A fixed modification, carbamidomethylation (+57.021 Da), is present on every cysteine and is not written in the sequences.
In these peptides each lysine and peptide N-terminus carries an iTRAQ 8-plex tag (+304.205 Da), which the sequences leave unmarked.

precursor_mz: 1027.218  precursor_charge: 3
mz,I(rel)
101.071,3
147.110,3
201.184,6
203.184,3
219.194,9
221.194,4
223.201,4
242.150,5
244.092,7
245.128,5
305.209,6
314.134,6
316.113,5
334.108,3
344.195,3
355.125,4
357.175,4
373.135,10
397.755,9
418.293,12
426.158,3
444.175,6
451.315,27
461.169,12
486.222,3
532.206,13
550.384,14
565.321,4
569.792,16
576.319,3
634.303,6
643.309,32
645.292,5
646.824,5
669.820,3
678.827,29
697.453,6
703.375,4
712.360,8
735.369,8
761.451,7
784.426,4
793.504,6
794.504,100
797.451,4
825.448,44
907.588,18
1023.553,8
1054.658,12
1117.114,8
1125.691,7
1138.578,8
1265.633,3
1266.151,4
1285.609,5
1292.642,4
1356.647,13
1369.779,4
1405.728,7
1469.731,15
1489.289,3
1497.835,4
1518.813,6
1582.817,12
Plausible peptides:
1) LM(diox)MLPTDM(ox)ALIQDEAFLPFVK (confidence 0.45)
2) LMM(diox)LPTDM(ox)ALIQDEAFLPFVK (confidence 0.45)
From protein: Plant heme peroxidase family profile domain-containing protein (PTTT1_LOCUS8944, A0A8J9S1J7) | Species: Phaeodactylum tricornutum | Precursor neutral mass: 3078.632 Da
Annotated peaks (top candidate): y4 = 794.504, b4 = 825.448, y1 = 451.315, y5 = 907.588, b10 = 1469.731, y2 = 550.384, b9 = 1356.647, PTDM(ox)A internal = 532.206, y6 = 1054.658, b11 = 1582.817, b1 = 418.293, PTDM(ox) internal = 461.169, QDE internal = 373.135, y4^2 = 397.755, b7 = 1138.578, b3 = 712.360, b6 = 1023.553, b10-CH4SO = 1405.728, QD internal = 244.092, y7 = 1125.691, y3 = 697.453, b11-CH4SO = 1518.813, cleaved tag = 305.209, PTD internal = 314.134, PTDM(ox)AL internal = 645.292, DEA internal = 316.113, PF internal = 245.128, b8 = 1285.609, IQ internal = 242.150, y10 = 1497.835, y9 = 1369.779, IQD internal = 357.175, QDE-H2O internal = 355.125, b9-CH4SO = 1292.642, y11-NH3^2 = 797.451, PFV internal = 344.195, immonium Q = 101.071, DM(ox)A internal = 334.108

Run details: Source species: Phaeodactylum tricornutum. Cleaved with trypsin. These spectra were measured on LTQ Orbitrap Velos.